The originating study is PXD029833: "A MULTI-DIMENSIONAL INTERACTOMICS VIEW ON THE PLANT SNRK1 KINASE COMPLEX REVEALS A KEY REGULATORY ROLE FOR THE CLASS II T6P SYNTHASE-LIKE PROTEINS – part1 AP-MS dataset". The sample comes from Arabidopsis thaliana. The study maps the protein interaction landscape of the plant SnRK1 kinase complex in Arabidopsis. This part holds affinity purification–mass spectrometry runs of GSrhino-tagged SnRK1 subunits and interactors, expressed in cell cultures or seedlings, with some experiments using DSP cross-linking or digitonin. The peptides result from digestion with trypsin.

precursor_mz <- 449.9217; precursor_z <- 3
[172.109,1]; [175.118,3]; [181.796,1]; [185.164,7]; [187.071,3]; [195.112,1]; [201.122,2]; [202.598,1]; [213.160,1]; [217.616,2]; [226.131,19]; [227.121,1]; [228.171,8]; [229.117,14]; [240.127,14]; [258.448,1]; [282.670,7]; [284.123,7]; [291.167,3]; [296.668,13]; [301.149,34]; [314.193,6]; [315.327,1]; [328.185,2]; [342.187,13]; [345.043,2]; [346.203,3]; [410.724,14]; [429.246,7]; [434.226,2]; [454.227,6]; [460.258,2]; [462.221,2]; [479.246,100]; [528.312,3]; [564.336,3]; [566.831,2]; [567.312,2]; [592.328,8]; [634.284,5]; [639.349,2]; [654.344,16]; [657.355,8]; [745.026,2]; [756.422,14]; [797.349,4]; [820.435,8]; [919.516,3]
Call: RGQHIVEVKPQG
Confidence: 99%
Mods: none
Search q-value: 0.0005
Residues the ladder does not order: R1-Q3, P10-G12
What each peak is: 479.246 = b4 | 301.149 = y3 | 410.724 = b7^2+ | 229.117 = int VE | 756.422 = y7 | 240.127 = b4^2+ | 296.668 = b5^2+ | 342.187 = b3 | 592.328 = b5 | 657.355 = y6 | 228.171 = int VK | 820.435 = b7 | 284.123 = y3-NH3 | 185.164 = int IV-CO | 429.246 = y4 | 314.193 = a3 | 528.312 = y5 | 564.336 = a5 | 346.203 = b6^2+ | 919.516 = b8 | 187.071 = y2-NH3 | 639.349 = y6-H2O | 328.185 = int VEV | 462.221 = b4-NH3 | 201.122 = int VE-CO | 460.258 = b8^2+ | 213.160 = int IV